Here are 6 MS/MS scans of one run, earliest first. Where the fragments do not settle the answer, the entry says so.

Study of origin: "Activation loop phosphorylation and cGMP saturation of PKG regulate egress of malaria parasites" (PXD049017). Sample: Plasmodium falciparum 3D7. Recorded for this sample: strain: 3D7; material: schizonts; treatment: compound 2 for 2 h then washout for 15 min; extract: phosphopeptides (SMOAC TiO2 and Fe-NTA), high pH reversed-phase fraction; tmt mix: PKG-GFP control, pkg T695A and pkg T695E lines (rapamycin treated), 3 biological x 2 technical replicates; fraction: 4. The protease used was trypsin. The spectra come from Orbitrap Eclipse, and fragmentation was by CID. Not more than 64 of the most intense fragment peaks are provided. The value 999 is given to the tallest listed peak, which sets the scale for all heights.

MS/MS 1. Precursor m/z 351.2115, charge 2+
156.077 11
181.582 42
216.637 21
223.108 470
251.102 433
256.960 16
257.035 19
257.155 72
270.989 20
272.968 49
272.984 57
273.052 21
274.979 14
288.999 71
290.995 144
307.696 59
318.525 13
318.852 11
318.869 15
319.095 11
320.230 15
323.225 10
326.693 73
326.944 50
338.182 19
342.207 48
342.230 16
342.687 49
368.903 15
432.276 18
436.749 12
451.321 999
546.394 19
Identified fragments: no ion series assigned
Candidate peptides: no reliable match

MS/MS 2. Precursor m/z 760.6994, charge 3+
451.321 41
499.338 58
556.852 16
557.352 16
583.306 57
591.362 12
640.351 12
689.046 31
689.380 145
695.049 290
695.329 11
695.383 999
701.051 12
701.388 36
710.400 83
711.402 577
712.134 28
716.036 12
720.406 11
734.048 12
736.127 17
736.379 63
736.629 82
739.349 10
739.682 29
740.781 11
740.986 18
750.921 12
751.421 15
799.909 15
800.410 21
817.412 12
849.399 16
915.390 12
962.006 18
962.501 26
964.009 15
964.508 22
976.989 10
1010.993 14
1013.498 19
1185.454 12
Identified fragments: no ion series assigned
Candidate peptides: not identified

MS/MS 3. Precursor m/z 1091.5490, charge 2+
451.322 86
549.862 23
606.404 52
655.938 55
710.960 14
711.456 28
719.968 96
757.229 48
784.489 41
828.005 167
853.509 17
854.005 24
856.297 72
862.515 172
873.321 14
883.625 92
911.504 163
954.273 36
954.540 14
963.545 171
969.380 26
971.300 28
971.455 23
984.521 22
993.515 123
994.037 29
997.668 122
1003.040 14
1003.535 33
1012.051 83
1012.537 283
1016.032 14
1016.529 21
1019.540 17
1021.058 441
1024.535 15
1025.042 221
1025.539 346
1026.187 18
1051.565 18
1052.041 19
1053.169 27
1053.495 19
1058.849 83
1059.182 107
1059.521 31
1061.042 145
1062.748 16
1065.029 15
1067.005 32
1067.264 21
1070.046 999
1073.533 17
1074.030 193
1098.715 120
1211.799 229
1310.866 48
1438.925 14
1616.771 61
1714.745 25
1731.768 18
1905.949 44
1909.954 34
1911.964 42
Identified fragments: no ion series assigned
Candidate peptides: unknown

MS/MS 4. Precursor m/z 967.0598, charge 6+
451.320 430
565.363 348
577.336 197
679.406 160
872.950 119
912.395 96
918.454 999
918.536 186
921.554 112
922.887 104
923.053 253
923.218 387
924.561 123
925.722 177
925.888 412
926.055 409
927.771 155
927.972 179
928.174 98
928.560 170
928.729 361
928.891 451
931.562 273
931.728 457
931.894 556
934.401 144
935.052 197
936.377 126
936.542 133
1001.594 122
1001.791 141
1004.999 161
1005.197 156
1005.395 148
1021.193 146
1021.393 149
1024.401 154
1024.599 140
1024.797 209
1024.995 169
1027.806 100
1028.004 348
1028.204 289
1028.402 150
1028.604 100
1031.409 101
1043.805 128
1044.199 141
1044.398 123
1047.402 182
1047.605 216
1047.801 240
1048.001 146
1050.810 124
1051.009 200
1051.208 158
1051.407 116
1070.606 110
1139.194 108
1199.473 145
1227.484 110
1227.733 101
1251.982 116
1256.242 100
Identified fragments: no ion series assigned
Candidate peptides: no confident match

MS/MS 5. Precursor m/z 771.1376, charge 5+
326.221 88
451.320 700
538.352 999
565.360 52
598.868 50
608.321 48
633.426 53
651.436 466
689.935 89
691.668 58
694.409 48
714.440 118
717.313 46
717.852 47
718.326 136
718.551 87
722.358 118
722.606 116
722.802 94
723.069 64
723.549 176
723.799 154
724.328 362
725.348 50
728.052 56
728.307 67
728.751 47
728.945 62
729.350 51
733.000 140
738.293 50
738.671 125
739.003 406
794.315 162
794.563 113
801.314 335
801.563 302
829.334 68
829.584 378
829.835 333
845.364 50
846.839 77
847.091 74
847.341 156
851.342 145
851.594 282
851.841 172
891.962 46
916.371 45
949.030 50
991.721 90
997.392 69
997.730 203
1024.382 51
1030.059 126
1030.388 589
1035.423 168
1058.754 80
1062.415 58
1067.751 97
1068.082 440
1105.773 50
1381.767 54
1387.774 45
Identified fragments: no ion series assigned
Candidate peptides: none found

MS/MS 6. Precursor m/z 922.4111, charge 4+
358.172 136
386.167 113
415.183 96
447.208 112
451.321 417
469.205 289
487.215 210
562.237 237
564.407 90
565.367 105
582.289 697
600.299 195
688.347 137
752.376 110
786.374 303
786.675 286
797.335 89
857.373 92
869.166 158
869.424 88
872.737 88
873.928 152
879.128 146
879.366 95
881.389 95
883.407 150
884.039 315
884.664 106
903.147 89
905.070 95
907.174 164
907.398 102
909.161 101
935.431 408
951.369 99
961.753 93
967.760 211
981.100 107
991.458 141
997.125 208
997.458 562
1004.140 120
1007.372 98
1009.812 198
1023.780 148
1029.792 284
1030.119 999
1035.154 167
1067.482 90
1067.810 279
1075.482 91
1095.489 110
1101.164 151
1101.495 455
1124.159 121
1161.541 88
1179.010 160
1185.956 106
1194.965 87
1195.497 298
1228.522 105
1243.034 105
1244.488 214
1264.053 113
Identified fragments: no ion series assigned
Candidate peptides: no reliable match